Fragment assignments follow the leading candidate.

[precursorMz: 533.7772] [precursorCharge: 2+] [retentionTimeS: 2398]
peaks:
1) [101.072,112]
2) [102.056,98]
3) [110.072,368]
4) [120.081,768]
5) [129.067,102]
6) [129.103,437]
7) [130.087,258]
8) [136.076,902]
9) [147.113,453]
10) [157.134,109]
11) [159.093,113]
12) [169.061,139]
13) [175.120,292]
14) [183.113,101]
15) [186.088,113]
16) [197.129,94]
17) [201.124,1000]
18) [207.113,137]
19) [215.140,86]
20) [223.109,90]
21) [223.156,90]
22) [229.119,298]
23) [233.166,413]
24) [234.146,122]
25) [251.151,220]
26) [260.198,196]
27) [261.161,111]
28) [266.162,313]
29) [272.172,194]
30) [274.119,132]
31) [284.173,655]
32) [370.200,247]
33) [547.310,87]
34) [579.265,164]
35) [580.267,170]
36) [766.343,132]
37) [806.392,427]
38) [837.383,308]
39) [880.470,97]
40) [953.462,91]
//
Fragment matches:
147.113	y1 +K
260.198	y2 +I
547.310	y5 +TGE
806.392	y8 +SGD
953.462	y9 +F
261.161	b2 +LF
129.103	y1-18
130.087	y1-17
233.166	a2
102.056	immonium E
120.081	immonium F
Leading candidate: LFSGDTGEIK
Match probability: 0.99
Elemental formula: C47H75N11O17
Precursor error: +5.3 ppm
Cleavages seen: 5 of 9
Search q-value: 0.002
Taxon: Homo sapiens
Peptide ends: one end was not made by the enzyme
Stretches of unproven order: S3-D5, T6-E8

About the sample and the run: This one is from Homo sapiens. Sample details: strain: U-2 OS; material: cells. Digested with trypsin. Precursors were fragmented using HCD; instrument: Q Exactive HF.